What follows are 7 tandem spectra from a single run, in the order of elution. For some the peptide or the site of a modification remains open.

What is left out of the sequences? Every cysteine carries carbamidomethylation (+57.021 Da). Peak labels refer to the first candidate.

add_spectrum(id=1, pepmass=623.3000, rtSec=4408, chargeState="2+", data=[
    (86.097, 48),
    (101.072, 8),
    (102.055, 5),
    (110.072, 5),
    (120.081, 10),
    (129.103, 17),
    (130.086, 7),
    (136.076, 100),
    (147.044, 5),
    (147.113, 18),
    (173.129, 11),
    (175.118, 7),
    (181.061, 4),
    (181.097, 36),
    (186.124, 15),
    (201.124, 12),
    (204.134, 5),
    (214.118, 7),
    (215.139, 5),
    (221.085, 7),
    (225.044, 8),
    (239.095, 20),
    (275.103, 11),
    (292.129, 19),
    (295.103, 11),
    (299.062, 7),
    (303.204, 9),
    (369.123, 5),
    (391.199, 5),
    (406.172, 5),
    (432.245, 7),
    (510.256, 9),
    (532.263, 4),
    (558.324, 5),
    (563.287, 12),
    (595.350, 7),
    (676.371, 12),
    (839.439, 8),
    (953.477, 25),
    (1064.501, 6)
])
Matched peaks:
y1: 147.113
y3: 303.204
y4: 432.245
y5: 563.287
y6: 676.371
y7: 839.439
y8: 953.477
b2: 292.129
b3: 406.172
y1-18: 129.103
y1-17: 130.086
y9-17: 1064.501
y9-18(2+): 532.263
b2-17: 275.103
internal NYI: 391.199
immonium L/I: 86.097
immonium Q: 101.072
immonium E: 102.055
immonium Y: 136.076
Peptide: YQNYIMEGVK at M+1 (highly likely)
Measured neutral mass: 1244.585 Da (M+1 peak) | Order taken from the database: Y1-Q2, G8-V9

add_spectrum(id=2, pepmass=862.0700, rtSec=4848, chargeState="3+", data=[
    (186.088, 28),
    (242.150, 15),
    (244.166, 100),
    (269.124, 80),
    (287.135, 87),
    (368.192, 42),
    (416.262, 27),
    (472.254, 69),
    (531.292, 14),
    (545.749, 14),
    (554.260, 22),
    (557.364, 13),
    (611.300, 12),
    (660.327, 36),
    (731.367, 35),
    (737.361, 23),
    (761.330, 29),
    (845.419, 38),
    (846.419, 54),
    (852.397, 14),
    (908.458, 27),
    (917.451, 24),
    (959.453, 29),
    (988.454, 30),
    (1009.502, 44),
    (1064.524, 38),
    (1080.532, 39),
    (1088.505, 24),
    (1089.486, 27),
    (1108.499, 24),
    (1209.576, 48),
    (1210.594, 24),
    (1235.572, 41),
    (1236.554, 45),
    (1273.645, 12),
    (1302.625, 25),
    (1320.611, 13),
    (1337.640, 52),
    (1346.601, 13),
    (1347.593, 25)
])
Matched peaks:
y3: 416.262
y4: 531.292
y5: 660.327
y6: 731.367
y7: 845.419
y8: 959.453
y9: 1088.505
y10: 1235.572
b3: 287.135
b7: 737.361
b8: 852.397
b10: 1108.499
b11(2+): 611.300
y11-17: 1346.601
b3-18: 269.124
b10-18(2+): 545.749
Peptide: GTQLHEAN(+0.98)QQLQFENNAEDLQR (more likely than not) / GTQLHEANQQ(+0.98)LQFENNAEDLQR (less likely) / GTQLHEANQ(+0.98)QLQFENNAEDLQR (less likely)
Measured neutral mass: 2583.188 Da

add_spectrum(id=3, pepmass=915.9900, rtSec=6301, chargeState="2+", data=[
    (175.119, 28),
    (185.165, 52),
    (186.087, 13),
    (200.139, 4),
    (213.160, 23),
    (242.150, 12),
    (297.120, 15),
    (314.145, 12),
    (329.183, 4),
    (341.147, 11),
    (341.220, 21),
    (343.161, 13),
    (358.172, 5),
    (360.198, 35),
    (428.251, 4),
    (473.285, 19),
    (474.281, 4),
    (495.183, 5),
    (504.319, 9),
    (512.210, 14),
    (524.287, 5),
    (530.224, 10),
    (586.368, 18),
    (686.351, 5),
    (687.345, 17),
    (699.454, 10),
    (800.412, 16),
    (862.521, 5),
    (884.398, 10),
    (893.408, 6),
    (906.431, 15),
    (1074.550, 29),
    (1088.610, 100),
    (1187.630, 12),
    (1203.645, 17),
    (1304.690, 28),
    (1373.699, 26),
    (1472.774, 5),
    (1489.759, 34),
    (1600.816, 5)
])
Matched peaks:
y1: 175.119
y3: 360.198
y4: 473.285
y5: 586.368
y6: 699.454
y7: 862.521
y9: 1088.610
y10: 1203.645
y11: 1304.690
y13: 1489.759
b2: 213.160
b3: 341.220
y14-17: 1600.816
y14-18(2+): 800.412
a2: 185.165
internal QG: 186.087
internal IQ: 242.150
internal QGQ: 314.145
Peptide: VIQGQTDPEYLLLGQR at M+1 (highly likely)
Measured neutral mass: 1829.965 Da (M+1 peak) | Order taken from the database: V1-I2, G4-Q5, P8-E9, G14-Q15

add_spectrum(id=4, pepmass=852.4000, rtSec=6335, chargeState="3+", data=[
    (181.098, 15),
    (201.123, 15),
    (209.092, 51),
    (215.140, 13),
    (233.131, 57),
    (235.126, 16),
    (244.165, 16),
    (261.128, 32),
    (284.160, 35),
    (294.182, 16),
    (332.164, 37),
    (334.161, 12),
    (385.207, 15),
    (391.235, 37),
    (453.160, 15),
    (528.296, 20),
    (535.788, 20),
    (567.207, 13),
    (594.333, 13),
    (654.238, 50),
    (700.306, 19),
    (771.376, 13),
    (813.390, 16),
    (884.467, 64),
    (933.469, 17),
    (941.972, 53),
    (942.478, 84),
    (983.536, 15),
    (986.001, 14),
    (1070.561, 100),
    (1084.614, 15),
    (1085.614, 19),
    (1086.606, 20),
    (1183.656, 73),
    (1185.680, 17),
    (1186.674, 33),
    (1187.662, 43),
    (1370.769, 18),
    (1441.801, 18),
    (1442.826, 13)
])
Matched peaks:
y2: 294.182
y3: 391.235
y4: 528.296
y6: 771.376
y7: 884.467
y8: 983.536
y9: 1070.561
y9(2+): 535.788
y10: 1183.656
y16(2+): 942.478
y17(2+): 986.001
y16-18(2+): 933.469
b2-18: 209.092
b4-18: 453.160
b5-18: 567.207
b6-18: 654.238
internal IS: 201.123
Peptide: EPEDNSPN(+0.98)TCQVISVIQDHPFK (less likely) / EPEDNSPNTCQVISVIQDHPFK at M+1 (less likely) / EPEDNSPNTCQ(+0.98)VISVIQDHPFK (less likely)
Measured neutral mass: 2554.178 Da

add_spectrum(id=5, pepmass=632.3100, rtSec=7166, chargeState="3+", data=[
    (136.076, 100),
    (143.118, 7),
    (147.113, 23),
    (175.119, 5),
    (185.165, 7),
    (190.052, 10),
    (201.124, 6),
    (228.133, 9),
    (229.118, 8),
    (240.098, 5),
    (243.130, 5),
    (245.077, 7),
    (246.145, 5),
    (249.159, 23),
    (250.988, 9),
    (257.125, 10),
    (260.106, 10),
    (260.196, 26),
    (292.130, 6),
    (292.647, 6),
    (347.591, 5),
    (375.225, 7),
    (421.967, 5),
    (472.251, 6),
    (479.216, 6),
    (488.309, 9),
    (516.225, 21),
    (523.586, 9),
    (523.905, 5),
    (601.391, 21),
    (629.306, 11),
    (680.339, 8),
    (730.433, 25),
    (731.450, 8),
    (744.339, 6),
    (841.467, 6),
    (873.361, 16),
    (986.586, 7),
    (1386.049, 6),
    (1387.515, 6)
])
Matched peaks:
y1: 147.113
y2: 260.196
y3: 375.225
y4: 488.309
y5: 601.391
y6: 730.433
b2: 260.106
b4: 516.225
b5: 629.306
b6: 744.339
y7-17: 841.467
internal LD-28: 201.124
internal LD: 229.118
internal DE: 245.077
internal QQ: 257.125
internal YQ: 292.130
immonium Y: 136.076
Peptide: MQQQLDEYQELLDIK at M+1 (about even) / MQQQLDEYQ(+0.98)ELLDIK (less likely)
Measured neutral mass: 1893.908 Da (M+1 peak)

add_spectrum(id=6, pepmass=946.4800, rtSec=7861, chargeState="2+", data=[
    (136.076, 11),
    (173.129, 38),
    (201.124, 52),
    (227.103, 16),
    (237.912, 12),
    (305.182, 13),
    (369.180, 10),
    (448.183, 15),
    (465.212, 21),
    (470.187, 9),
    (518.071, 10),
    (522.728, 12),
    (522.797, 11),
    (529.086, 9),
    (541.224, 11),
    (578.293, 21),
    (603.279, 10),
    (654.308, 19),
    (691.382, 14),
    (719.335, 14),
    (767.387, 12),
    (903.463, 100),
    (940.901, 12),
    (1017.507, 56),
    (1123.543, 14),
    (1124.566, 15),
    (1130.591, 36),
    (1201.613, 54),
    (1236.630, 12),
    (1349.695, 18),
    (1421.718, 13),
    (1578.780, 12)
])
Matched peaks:
y3: 305.182
y4: 465.212
y5: 578.293
y6: 691.382
y8: 903.463
y9: 1017.507
y10: 1130.591
b2: 201.124
y4-17: 448.183
a2: 173.129
Peptide: SLIDN(+0.98)FALNPDILCSAK (more likely than not) / SLIDNFALNPDILCSAK at M+1 (less likely)
Measured neutral mass: 1890.945 Da

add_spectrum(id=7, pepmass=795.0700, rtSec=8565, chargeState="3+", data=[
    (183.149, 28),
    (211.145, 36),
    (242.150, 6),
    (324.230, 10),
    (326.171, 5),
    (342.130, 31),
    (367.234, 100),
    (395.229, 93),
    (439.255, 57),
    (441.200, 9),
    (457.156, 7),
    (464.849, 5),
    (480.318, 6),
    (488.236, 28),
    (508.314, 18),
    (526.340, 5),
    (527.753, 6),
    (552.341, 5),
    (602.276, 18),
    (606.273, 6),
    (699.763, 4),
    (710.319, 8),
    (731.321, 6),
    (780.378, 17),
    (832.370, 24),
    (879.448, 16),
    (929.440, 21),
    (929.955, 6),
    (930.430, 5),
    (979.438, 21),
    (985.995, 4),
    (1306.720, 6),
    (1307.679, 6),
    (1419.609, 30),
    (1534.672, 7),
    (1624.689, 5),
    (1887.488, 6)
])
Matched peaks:
y4: 488.236
y5: 602.276
y6: 731.321
y7: 832.370
y8: 979.438
y12(2+): 710.319
y13: 1534.672
y16(2+): 929.440
y17(2+): 985.995
b4-18: 395.229
b5-18: 508.314
internal IP-28: 183.149
internal IP: 211.145
internal IIP: 324.230
internal LDP: 326.171
internal DPE: 342.130
internal PLLD: 439.255
internal PEDV: 441.200
internal DPED: 457.156
Peptide: Q(+0.98)LGIIPLLDPEDVFTENPDEK (about even) / QLGIIPLLDPEDVFTENPDEK at M+1 (less likely)
Measured neutral mass: 2382.188 Da

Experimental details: Species sampled: Homo sapiens. The erythroleukemia cell lines K562 and UT7 were analysed alongside, and each sample was split into SCX fractions. Conditions of this sample: material: cord blood-derived erythroid cells; fraction: SCX fraction 2; method: Q Exactive, label-free. The digesting enzyme was trypsin. Spectra were acquired by HCD fragmentation.